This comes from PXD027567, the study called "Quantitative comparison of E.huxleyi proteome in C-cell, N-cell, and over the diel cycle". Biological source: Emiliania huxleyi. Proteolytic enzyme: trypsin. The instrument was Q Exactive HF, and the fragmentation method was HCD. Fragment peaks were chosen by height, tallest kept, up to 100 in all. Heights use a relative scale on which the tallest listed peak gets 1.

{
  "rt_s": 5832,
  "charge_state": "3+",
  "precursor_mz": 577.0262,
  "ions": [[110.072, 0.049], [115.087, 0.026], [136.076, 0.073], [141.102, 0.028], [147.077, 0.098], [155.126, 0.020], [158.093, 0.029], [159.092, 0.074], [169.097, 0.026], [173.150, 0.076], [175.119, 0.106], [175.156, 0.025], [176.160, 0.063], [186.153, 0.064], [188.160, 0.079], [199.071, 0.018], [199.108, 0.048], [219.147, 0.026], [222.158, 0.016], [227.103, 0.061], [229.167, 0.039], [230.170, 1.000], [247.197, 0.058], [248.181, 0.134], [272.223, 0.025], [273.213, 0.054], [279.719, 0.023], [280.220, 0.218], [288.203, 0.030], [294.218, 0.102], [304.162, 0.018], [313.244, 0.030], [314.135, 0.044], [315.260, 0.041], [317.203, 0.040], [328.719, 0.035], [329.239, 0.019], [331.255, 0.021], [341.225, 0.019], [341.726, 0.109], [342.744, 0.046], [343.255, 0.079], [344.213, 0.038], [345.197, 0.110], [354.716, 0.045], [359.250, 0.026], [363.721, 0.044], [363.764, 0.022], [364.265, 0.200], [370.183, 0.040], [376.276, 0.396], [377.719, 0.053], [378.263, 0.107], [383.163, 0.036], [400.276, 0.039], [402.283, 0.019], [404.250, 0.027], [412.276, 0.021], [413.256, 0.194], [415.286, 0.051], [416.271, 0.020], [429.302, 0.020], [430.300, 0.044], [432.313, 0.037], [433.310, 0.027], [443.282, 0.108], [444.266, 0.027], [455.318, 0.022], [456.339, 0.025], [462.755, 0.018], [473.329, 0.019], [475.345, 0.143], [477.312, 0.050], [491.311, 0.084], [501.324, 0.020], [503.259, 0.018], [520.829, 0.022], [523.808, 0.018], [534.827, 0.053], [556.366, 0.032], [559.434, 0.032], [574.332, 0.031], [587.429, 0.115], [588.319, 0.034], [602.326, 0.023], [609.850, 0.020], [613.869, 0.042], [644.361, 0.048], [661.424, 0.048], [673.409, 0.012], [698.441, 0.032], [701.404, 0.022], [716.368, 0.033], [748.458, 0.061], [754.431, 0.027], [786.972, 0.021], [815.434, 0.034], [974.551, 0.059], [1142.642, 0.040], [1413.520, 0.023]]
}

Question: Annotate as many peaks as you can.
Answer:
- y1 +K[TMT6plex], 376.276
- y2 +V, 475.345
- y3 +W, 661.424
- y4 +S, 748.458
- y6 +PE, 974.551
- y8 +PA, 1142.642
- b1 +[TMT6plex]-K[TMT6plex], 587.429
- b1 2+, 294.218
- b2 2+ +P, 342.744
- b3 2+ +A, 378.263
- b5 2+ +PE, 491.311
- b6 2+ +S, 534.827
- y1-NH3, 359.250
- a1, 559.434
- int(PES), 314.135
- immonium W, 159.092
- intact tag, 230.170

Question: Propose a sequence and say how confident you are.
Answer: [TMT6plex]-K[TMT6plex]PAPESWVK[TMT6plex] (99%)

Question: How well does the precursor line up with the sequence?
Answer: The error is +1.4 ppm, given a calculated m/z of 577.0254.

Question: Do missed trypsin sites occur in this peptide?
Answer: No missed cleavages.